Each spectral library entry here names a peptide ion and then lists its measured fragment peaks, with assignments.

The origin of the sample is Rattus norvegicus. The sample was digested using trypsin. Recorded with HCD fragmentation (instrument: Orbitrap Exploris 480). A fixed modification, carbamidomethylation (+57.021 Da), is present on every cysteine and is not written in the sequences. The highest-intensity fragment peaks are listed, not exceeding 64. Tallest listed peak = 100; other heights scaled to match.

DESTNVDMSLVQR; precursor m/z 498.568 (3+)
120.08; 14.6
136.08; 65.8
175.12; 15.8 (y1)
217.08; 16.8 (a2)
221.09; 12.1
245.08; 16.1 (b2)
259.56; 11.6
401.29; 16.4
402.25; 58.5 (y3)
415.15; 12.3 (b4-H2O)
506.28; 31.5
515.33; 34.7 (y4)
556.80; 13.9
571.34; 16.9
573.34; 23.7
602.36; 70.8 (y5)
646.27; 20.2 (b6)
666.85; 31.9
667.33; 12.2
674.38; 28.2
733.40; 36.3 (y6)
734.42; 23.3
736.93; 14.9
761.42; 100.0
848.43; 36.6 (y7)
874.49; 74.7
949.20; 11.9
1011.56; 28.3
1481.50; 13.0
Confidence: almost certain

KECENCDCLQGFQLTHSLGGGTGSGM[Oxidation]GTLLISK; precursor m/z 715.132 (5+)
120.08; 36.4 (imm. F)
129.10; 34.0 (y1-H2O)
133.04; 18.2 (imm. C(cam))
136.08; 27.0
147.11; 17.5 (y1)
159.11; 9.8
173.13; 9.6
215.14; 14.4 (int(LT))
216.14; 11.0 (y2-H2O)
234.14; 51.5 (y2)
276.07; 12.8 (int(CD))
303.47; 9.6
331.13; 11.9 (b5²⁺)
333.16; 16.0 (int(QGF))
347.23; 45.2 (y3)
385.24; 10.9 (int(GTLL))
411.15; 9.4 (b6²⁺)
418.18; 21.9 (b3)
425.19; 9.4
460.15; 9.8 (b7-NH3²⁺)
460.31; 33.6 (y4)
468.67; 26.5 (b7²⁺)
477.18; 12.3
503.17; 16.2
529.20; 12.6 (b4-H2O)
531.28; 10.3 (y11-H2O²⁺)
547.22; 17.2 (b4)
548.68; 20.4 (b8²⁺)
573.40; 31.0 (y5)
661.26; 25.5 (b5)
674.45; 15.9 (y6)
684.35; 11.7
697.32; 12.7
724.40; 11.8
731.46; 100.0 (y7)
732.48; 38.2
777.06; 10.6
782.39; 11.5
799.37; 11.5
803.41; 14.5
820.42; 13.8
821.29; 16.0 (b6)
822.88; 11.3
837.40; 16.1
871.51; 9.9
878.49; 17.3 (y8)
884.47; 11.7
917.47; 11.5
935.51; 25.5 (y9)
936.31; 59.1 (b7)
941.48; 19.3
965.48; 10.6
998.52; 15.3
1005.35; 31.5
1012.47; 11.1
1015.58; 13.1 (y11-CH4SO)
1055.50; 13.1
1079.59; 18.3 (y11)
1096.35; 54.8 (b8)
1110.57; 10.6
1209.45; 18.0 (b9)
1210.43; 18.5
2459.66; 12.8
2983.16; 11.1
Confidence: almost certain

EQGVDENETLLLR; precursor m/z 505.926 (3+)
120.08; 1.9
129.07; 10.0
129.10; 3.3
130.06; 3.1
132.08; 5.7
136.08; 2.6
147.11; 2.8
159.09; 8.8
163.38; 1.6
175.12; 6.3 (y1)
187.09; 8.4
218.15; 5.2
240.10; 3.4 (b2-H2O)
243.11; 1.6
245.08; 2.0
260.14; 39.8
270.12; 2.2
288.13; 16.6
288.20; 3.4 (y2)
297.12; 2.5 (b3-H2O)
322.14; 2.9
327.15; 2.0
345.16; 3.1
351.17; 2.5
368.19; 3.7
396.19; 1.7 (b4-H2O)
401.29; 13.1 (y3)
404.23; 6.1
416.19; 2.8
447.71; 2.5
455.69; 1.9
462.21; 1.8
474.29; 2.1
480.23; 3.6
490.21; 4.3
491.26; 13.1
508.22; 2.0
511.22; 2.4 (b5-H2O)
514.37; 19.0 (y4)
551.27; 2.0
561.25; 3.6
562.30; 24.3
579.26; 3.2
598.37; 2.7
611.34; 1.5
615.42; 14.6 (y5)
707.36; 2.5
725.19; 3.8
725.23; 2.0
725.36; 100.0
727.41; 3.0
744.46; 4.0 (y6)
749.46; 1.8
798.48; 3.4
840.49; 3.3 (y7-H2O)
911.44; 5.9
1102.58; 1.8 (y9)
1339.19; 1.6
Confidence: almost certain